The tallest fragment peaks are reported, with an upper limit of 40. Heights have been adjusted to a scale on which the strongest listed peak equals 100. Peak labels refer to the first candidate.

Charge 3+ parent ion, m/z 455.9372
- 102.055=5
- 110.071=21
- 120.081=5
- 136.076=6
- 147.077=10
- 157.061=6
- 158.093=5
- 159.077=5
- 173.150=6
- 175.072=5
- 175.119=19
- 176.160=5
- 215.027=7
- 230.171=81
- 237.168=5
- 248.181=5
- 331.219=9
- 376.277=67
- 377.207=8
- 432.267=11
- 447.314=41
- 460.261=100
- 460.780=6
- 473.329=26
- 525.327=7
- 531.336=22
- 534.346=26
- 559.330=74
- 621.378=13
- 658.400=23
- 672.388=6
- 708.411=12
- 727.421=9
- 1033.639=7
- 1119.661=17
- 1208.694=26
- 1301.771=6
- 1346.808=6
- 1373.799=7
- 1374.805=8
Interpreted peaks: 460.261 = b2, 230.171 = intact tag, 559.330 = b3, 376.277 = y1, 447.314 = y2, 534.346 = y3, 658.400 = b4, 531.336 = a3, 621.378 = y4, 708.411 = y5, 432.267 = a2, 147.077 = internal SS-CO, 331.219 = b1, 727.421 = b5-H2O, 157.061 = internal SS-H2O, 175.072 = internal SS, 102.055 = imm(E), 159.077 = internal SA
Ranked matches:
1) (tmt)-TEVVSSSAK(tmt)	99%
PTMs: a TMT 6/10/11-plex tag on the N-terminus and a TMT 6/10/11-plex tag on K9 | Elemental formula: C53[13C]8H106N12[15N]2O20 | Theoretical neutral mass: 1364.7917 Da | Precursor error: -1.4 ppm | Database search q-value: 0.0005 | Protein: Deubiquitinating protein VCPIP1 (VCPIP1, Q96JH7) | Species: Homo sapiens | Measured neutral mass: 1364.790 Da | Order not fixed by the main ion series: none

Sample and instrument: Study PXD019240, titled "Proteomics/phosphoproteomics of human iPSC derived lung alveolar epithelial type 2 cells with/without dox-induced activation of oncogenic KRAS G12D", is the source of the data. Origin (species): Homo sapiens. Recorded for this sample: strain: iPSC line with NKX2-1 GFP and SFTPC tdTomato reporters; material: iPSC-derived alveolar epithelial type 2 cells; genotype: doxycycline-inducible KRAS G12D in AAVS1; extract: whole proteome; tmt mix: doxycycline vs vehicle. Protein cleavage by trypsin. What were the spectra measured on? Q Exactive HF-X. The peak lists were processed by MaxQuant, which moves fragments of known charge to their 1+ m/z.